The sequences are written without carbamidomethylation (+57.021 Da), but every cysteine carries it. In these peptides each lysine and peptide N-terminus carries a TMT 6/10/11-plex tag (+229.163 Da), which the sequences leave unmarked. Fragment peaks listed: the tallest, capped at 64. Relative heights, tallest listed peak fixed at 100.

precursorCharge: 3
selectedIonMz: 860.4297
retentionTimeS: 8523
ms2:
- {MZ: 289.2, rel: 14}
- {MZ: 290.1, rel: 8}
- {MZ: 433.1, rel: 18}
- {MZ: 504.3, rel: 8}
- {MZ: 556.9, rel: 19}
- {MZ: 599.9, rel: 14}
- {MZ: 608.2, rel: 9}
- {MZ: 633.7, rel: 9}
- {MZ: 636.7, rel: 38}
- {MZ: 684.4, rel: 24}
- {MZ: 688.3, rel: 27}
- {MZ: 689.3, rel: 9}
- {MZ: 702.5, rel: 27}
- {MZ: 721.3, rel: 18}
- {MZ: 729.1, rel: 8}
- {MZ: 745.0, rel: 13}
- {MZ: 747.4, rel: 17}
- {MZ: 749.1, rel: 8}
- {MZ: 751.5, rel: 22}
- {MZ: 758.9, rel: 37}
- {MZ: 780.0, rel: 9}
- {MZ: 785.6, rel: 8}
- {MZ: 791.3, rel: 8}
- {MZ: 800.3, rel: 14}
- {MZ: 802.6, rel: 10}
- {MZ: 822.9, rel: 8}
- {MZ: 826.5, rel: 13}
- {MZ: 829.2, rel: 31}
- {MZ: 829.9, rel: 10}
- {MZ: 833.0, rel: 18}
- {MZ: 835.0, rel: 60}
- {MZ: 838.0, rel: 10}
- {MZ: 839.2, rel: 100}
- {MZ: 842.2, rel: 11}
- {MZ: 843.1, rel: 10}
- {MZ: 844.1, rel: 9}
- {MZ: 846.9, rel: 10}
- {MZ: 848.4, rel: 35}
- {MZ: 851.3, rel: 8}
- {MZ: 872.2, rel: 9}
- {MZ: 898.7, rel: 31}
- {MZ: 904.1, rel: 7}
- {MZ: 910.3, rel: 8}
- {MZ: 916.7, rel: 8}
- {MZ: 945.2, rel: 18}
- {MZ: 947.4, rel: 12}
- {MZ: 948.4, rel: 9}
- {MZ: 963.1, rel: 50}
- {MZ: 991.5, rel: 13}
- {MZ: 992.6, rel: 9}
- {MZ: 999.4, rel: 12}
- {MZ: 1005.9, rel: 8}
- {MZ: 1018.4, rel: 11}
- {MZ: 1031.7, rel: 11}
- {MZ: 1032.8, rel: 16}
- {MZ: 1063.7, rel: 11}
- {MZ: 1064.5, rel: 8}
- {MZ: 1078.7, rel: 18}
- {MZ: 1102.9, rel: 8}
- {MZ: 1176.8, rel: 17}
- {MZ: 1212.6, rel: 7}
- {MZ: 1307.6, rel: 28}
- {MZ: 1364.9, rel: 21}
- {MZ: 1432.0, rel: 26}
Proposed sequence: MGLSEMISHGMLTMM(ox)PVLAER [toss-up]; MGLSEMISHGMLTM(ox)MPVLAER [toss-up]
Localization is not certain.
Protein: ERBB-3 BINDING PROTEIN 1 (PAPYR_8289, A0ABQ8UAZ9); Residues: 367-387; Protein's organism: Paratrimastix pyriformis; Observed mass: 2578.267 Da
Ions assigned for the first candidate:
ion	m/z
y6	684.4
y9	1063.7
y10	1176.8
y11	1307.6
y12	1364.9
y13++	751.5
y15++	851.3
b5	747.4
b7	991.5
b8	1078.7
b10++	636.7
b11++	702.5
b12++	758.9
b7 isotope	992.6

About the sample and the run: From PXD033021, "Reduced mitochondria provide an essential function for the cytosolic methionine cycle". organism=Paratrimastix pyriformis. Conditions of this sample: material: cells; tmt channels: differential centrifugation subcellular fractions (LOPIT). enzyme=trypsin. MS2 spectra: CID, acquired on Orbitrap Fusion. The fragment scans are low resolution (about ±0.5 m/z).